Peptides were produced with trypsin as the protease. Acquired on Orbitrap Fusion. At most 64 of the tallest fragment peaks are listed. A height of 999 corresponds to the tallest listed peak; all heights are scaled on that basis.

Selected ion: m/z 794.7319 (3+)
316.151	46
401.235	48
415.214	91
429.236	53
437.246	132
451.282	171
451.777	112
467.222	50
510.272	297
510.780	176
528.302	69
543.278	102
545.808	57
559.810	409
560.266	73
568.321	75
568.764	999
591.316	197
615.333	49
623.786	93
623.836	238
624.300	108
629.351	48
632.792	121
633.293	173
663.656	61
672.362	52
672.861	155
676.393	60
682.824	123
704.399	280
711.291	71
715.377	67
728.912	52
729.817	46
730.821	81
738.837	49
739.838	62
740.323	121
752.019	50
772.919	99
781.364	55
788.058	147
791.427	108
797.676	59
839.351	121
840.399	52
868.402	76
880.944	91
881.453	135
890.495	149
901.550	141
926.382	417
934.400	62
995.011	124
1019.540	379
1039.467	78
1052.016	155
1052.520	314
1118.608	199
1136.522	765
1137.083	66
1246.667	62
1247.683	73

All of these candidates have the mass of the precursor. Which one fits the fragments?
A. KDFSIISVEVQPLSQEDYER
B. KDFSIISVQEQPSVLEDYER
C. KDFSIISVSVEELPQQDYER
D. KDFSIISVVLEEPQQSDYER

Best fit: A
The number of matched b and y ions is 20 for A, 7 for B, 6 for C and 5 for D.

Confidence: 0.99
Ion assignments:
y9++ 568.76
y9 1136.52
y7 926.38
b10++ 559.81
b9 1019.54
b9++ 510.27
b6 704.40
b11++ 623.84
b10 1118.61
b5 591.32
y10++ iso1 633.29
b8 890.50
y6 839.35
y10++ 632.79
b7 791.43
y10-H2O++ 623.79
y8 1039.47
y5 711.29
b11 1246.67
int. ISVE 429.24
b12++ 672.36
b13++ 728.91
y3 467.22
int. SVE 316.15